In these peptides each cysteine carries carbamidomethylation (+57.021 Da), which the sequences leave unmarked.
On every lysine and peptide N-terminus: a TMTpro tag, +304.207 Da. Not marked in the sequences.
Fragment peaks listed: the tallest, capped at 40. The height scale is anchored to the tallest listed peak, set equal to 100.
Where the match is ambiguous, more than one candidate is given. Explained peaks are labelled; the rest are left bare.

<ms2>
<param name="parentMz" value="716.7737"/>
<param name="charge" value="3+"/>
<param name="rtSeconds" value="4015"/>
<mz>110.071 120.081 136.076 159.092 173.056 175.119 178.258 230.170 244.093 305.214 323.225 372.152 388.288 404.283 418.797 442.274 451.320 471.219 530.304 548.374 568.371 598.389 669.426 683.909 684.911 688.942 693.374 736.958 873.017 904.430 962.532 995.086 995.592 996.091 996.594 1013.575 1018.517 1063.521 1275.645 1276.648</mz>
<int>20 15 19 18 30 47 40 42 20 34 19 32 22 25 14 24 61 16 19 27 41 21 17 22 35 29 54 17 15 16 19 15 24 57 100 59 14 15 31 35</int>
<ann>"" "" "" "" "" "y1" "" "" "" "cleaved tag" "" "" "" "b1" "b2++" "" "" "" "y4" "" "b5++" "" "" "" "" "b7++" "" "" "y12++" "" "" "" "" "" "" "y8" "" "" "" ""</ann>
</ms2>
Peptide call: VKLADIQIEQLNR (secure, 99%)
Mass error: +3.2 ppm
Matched intensity: 24%
Cleavages seen: 6 of 12
Source protein: Prefoldin subunit 1 (Pfdn1, Q9CWM4)
Position in protein: 27-39
Measured neutral mass: 2147.299 Da
Order not fixed by the main ion series: L3-D5, I6-Q7, I8-E9, Q10-N12

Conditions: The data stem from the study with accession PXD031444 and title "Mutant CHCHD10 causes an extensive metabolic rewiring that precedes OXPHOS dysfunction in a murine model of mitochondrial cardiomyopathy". Species of origin: Mus musculus. The sample: material: heart. Digestion enzyme: trypsin. For these measurements the instrument was Orbitrap Fusion Lumos and fragmentation was done by HCD.